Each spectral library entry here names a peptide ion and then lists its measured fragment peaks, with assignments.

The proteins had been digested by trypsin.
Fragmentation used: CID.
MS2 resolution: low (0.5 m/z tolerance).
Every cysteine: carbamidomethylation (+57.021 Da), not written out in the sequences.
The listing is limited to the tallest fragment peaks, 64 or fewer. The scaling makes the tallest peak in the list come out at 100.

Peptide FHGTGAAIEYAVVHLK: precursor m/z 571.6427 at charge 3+
[209.02, 5%], [260.18, 4%] y2, [268.11, 4%], [285.09, 15%] b2, [286.18, 3%]
[360.99, 6%], [397.21, 5%] y3, [415.45, 8%] y7²⁺, [443.15, 5%] b4, [470.94, 7%]
[483.45, 7%], [484.33, 3%], [496.21, 13%] y4, [497.33, 4%] y4 M+1, [510.95, 3%]
[515.51, 8%], [516.18, 7%], [522.67, 11%] y15³⁺, [523.41, 5%], [524.30, 5%]
[536.74, 5%], [543.30, 4%], [545.41, 7%], [546.35, 3%], [550.95, 7%]
[551.98, 3%], [553.03, 14%], [553.96, 22%], [554.73, 11%], [556.74, 5%]
[559.23, 4%], [560.10, 100%] b11²⁺, [561.07, 15%], [562.39, 18%], [563.34, 13%]
[565.50, 7%], [582.24, 3%], [595.39, 14%] y5, [596.42, 4%] y5 M+1, [609.38, 5%] b12²⁺
[642.22, 8%] b7, [643.32, 4%] b7 M+1, [657.51, 4%], [666.33, 12%] y6, [667.30, 7%] y6 M+1
[670.77, 6%], [686.52, 4%], [706.10, 5%], [709.91, 3%], [715.02, 48%] y14²⁺
[715.93, 15%], [727.35, 11%] b14²⁺, [728.29, 4%], [736.47, 5%], [755.28, 5%] b8
[756.32, 3%] b8 M+1, [780.91, 7%], [784.08, 7%], [829.43, 10%] y7, [830.34, 7%]
[884.30, 8%] b9, [885.31, 4%] b9 M+1, [958.38, 5%] y8, [959.35, 3%] y8 M+1
Probability correct: 99%

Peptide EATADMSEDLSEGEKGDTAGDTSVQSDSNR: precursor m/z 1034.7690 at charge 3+
[470.18, 8%] b5-H2O, [562.30, 7%], [578.15, 16%] y5, [579.10, 9%], [689.95, 9%]
[706.23, 8%] y6 or b7, [767.18, 8%], [782.30, 11%], [786.02, 9%], [799.42, 7%]
[805.11, 11%] y7, [808.26, 23%], [809.03, 15%], [819.28, 10%] y16²⁺, [833.83, 10%]
[834.74, 8%], [892.78, 8%], [903.50, 7%] y18-H2O²⁺, [912.51, 13%] y18²⁺, [927.32, 10%]
[956.56, 8%], [962.19, 8%], [963.18, 12%], [968.20, 11%], [973.30, 8%]
[975.57, 8%], [977.38, 7%] y19²⁺, [981.48, 19%], [989.89, 7%], [990.95, 9%]
[993.69, 13%], [994.49, 9%], [998.69, 21%], [999.51, 27%], [1003.49, 8%]
[1007.69, 16%], [1011.24, 13%], [1016.30, 32%], [1017.29, 100%], [1018.38, 23%]
[1020.45, 10%] y20²⁺, [1021.33, 8%], [1065.96, 8%], [1077.19, 8%] y21²⁺, [1097.60, 8%]
[1134.69, 8%] y22²⁺, [1166.40, 9%], [1173.19, 7%], [1178.43, 10%], [1199.06, 7%]
[1216.50, 9%], [1234.26, 7%], [1243.08, 15%], [1244.00, 7%], [1263.45, 7%] b25²⁺
[1308.13, 8%] y25²⁺, [1309.61, 11%], [1365.54, 16%] y26²⁺, [1366.31, 7%], [1366.95, 7%]
[1401.53, 10%] y27²⁺, [1451.84, 12%] y28²⁺, [1452.64, 9%], [1453.68, 10%]
Probability correct: 99%

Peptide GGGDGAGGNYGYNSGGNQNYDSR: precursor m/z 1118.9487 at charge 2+
[434.12, 10%], [507.88, 9%], [540.03, 10%] y4, [625.34, 8%] b9-H2O, [629.78, 9%]
[654.20, 12%] y5, [715.33, 9%], [758.46, 13%], [773.33, 8%], [782.30, 8%] y6
[806.27, 8%] b10, [865.70, 10%], [896.24, 8%] y7, [911.76, 12%] y17²⁺, [945.57, 14%]
[947.51, 9%] y18²⁺, [953.34, 12%] y8, [955.44, 9%], [967.36, 8%], [976.54, 19%]
[1008.83, 19%], [1009.50, 9%], [1010.27, 12%] y9, [1011.33, 16%], [1049.87, 8%]
[1060.49, 8%], [1062.51, 15%], [1065.51, 11%], [1066.75, 8%], [1070.27, 16%]
[1071.24, 13%], [1072.09, 8%], [1073.53, 9%], [1076.34, 100%], [1082.42, 23%]
[1083.48, 15%], [1084.44, 19%], [1087.47, 11%], [1089.32, 16%], [1091.66, 11%]
[1092.26, 9%], [1093.69, 14%], [1094.92, 11%], [1097.38, 26%] y10, [1099.39, 24%]
[1100.38, 10%], [1101.55, 49%], [1102.44, 28%], [1103.31, 9%], [1106.03, 8%]
[1129.39, 7%], [1136.50, 24%], [1137.62, 11%], [1168.11, 7%], [1211.50, 11%] y11
[1212.62, 11%] y11 M+1, [1247.62, 13%], [1375.65, 12%], [1431.46, 17%] y13, [1432.42, 28%]
[1433.59, 10%], [1595.48, 12%], [1596.37, 9%], [1976.01, 16%]
Probability correct: 99%

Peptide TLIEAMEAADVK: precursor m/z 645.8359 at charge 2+
[215.15, 28%] b2, [246.17, 21%] y2, [288.12, 18%], [361.13, 50%] y3, [367.00, 17%]
[377.09, 22%], [407.13, 22%], [421.73, 17%], [432.12, 35%] y4, [444.61, 20%]
[457.28, 19%] b4, [503.13, 38%] y5, [507.04, 53%], [507.79, 28%], [524.14, 18%]
[528.32, 19%] b5, [538.95, 100%] y10²⁺, [539.82, 27%], [566.48, 89%], [567.29, 24%]
[570.11, 18%], [589.58, 21%], [601.36, 18%], [602.28, 17%], [613.39, 21%]
[619.55, 19%], [627.29, 39%], [628.19, 67%], [629.07, 50%], [631.19, 18%]
[632.26, 44%] y6, [633.25, 44%], [634.30, 26%], [636.42, 71%], [637.33, 57%]
[638.27, 17%], [741.42, 31%], [763.33, 40%] y7, [764.27, 31%], [768.33, 18%]
[788.28, 18%] b7, [834.33, 45%] y8, [835.37, 35%], [842.33, 21%], [843.29, 17%]
[856.47, 31%], [859.23, 24%] b8, [882.48, 20%], [883.38, 35%], [884.40, 31%]
[888.42, 17%], [913.27, 55%], [914.31, 41%], [915.38, 21%], [930.39, 40%] b9
[931.35, 19%] b9 M+1, [963.31, 59%] y9, [964.39, 35%] y9 M+1, [965.33, 20%], [1013.37, 30%]
[1014.39, 20%], [1076.37, 64%] y10, [1077.30, 45%] y10 M+1, [1078.19, 22%]
Probability correct: 99%